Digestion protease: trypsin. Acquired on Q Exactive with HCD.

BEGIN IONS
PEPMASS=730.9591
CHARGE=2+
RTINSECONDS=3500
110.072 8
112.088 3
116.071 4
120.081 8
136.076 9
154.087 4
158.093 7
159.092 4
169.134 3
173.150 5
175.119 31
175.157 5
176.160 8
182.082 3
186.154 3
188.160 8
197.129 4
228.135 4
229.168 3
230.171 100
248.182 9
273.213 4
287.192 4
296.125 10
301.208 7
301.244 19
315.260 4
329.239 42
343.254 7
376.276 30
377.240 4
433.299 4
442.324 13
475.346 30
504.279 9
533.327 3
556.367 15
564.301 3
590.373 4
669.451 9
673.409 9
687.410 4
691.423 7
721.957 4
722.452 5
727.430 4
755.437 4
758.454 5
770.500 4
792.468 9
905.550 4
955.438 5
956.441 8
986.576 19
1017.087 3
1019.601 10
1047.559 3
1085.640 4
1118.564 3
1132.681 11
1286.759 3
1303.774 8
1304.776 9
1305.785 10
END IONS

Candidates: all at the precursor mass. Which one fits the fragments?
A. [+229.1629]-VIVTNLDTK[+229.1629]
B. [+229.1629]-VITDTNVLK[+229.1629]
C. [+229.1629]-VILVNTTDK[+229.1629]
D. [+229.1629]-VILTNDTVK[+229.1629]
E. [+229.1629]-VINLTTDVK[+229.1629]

E, sequence [+229.1629]-VINLTTDVK[+229.1629].

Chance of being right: 0.99
Matched peaks:
y1	376.28
y2	475.35
y3	590.37
y4	691.42
y5	792.47
y6	905.55
y7	1019.60
y8	1132.68
b1	329.24
b2	442.32
b3	556.37
b4	669.45
b5	770.50
b7	986.58
b8	1085.64
y4-H2O	673.41
a1	301.24
prec-H2O++	721.96
prec-NH3++	722.45
int. IN	228.14
tag ion	230.17